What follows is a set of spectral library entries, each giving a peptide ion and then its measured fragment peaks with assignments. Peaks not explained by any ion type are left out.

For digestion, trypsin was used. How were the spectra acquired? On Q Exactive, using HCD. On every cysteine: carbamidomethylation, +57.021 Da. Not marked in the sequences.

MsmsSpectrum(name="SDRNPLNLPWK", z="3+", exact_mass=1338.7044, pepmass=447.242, data=[(129.102,2.6,"y1-H2O"),(130.085,2.2,"y1-NH3"),(147.112,5.5,"y1"),(159.091,3.0,"imm W"),(183.149,5.8,"int. PL-CO"),(200.138,5.1,"int. LN-CO"),(211.143,3.1,"int. PL"),(215.624,1.3,"y3 2+"),(228.132,2.3,"int. LN"),(237.107,3.0,"b4 2+"),(256.143,13.0,"int. PW-CO"),(277.120,27.3,"b5-NH3 2+"),(284.138,24.1,"int. PW"),(285.633,29.4,"b5 2+"),(325.185,6.2,"int. NPL"),(333.191,11.6,"y2"),(333.661,4.7,"b6-NH3 2+"),(342.174,2.3,"b6 2+"),(359.167,3.8,"b3"),(399.194,2.8,"b7 2+"),(412.230,4.3,"y3-H2O"),(430.243,73.4,"y3"),(445.214,4.5,"a4"),(455.197,1.2,"b4-H2O"),(456.181,7.9,"b4-NH3"),(473.208,100.0,"b4"),(543.326,11.2,"y4"),(569.322,1.2,"y9 2+"),(626.843,1.1,"y10 2+"),(640.343,7.9,"y5-NH3"),(657.368,49.4,"y5"),(683.345,5.0,"b6"),(770.449,2.2,"y6"),(780.360,3.1,"b7-NH3"),(797.390,8.9,"b7")])
Confidence: 0.99

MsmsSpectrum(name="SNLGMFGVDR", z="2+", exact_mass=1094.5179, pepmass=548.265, data=[(86.097,100.0,"imm L/I"),(104.053,6.8,"imm M"),(120.081,18.0,"imm F"),(174.086,6.5,"a2"),(175.118,23.7,"y1"),(185.054,9.5,"b2-NH3"),(202.081,65.4,"b2"),(315.165,6.5,"b3"),(355.158,12.9,"b4-NH3"),(446.234,17.7,"y4"),(593.301,33.4,"y5"),(724.335,12.8,"y6"),(781.361,63.5,"y7"),(894.442,25.8,"y8")])
Confidence: 0.99